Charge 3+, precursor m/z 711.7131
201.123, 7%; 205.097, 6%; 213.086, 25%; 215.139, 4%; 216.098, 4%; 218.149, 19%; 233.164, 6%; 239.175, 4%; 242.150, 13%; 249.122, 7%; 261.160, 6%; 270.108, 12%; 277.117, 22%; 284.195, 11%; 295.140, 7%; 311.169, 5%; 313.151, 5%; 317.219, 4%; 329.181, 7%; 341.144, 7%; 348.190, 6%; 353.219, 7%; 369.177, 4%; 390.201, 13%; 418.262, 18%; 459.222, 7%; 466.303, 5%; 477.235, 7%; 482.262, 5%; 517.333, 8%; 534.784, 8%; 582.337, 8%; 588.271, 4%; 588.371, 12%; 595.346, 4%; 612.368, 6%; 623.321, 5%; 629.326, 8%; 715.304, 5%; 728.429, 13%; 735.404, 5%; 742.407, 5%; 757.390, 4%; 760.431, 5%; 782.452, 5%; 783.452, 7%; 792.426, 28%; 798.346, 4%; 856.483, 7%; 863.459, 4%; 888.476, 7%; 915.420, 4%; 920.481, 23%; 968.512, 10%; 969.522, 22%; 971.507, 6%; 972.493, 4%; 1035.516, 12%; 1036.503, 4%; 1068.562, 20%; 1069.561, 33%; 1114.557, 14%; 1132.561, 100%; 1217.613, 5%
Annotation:
218.149 y2 +AK
317.219 y3 +V
418.262 y4 +T
517.333 y5 +V
588.371 y6 +A
735.404 y7 +M[Oxidation]
792.426 y8 +G
863.459 y9 +A
920.481 y10 +G
1035.516 y11 +D
1132.561 y12 +P
623.321 y13^2 +L
284.195 b3 +GLI
612.368 b6 +QSL
888.476 b8 +FE
201.123 y2-NH3
728.429 y8-CH4SO
856.483 y10-CH4SO
971.507 y11-CH4SO
1068.562 y12-CH4SO
1114.557 y12-H2O
482.262 b5-NH3
595.346 b6-NH3
742.407 b7-NH3
213.086 int PD
216.098 int QS
233.164 int LF-CO
242.150 int IQ
249.122 int FE-CO
261.160 int LF
270.108 int PDG
277.117 int FE
311.169 int IQS-H2O
329.181 int IQS
341.144 int PDGA
348.190 int SLF
390.201 int LFE
477.235 int SLFE
Suggested sequence: GLIQSLFELPDGAGM[Oxidation]AVTVAK [0.99]
Modifications: oxidation on M15
Formula: C95H157N23O30S
Monoisotopic mass: 2132.1187 Da
Precursor error: -0.6 ppm
Intensity explained: 72%
Bonds covered: 14 of 20
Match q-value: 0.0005
Source protein: Carboxyl-terminal-processing protease (ctpA, P42784)
Observed mass: 2132.117 Da

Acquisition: Organisms in this study: Synechococcus sp. and Picosynechococcus sp. PCC 7002. Experimental condition: strain: PCC 7002; material: cells; medium: A+ medium, 37 °C, continuous light; treatment: biotin-phenol 2.5 mM 30 min then H2O2 10 mM 1 min (APEX2 labelling); extract: streptavidin enrichment of biotinylated proteins, on-bead trypsin digest. Cleaved with trypsin. What were the spectra measured on? Q Exactive HF-X. The software merged each recognised isotope cluster into one peak at charge 1.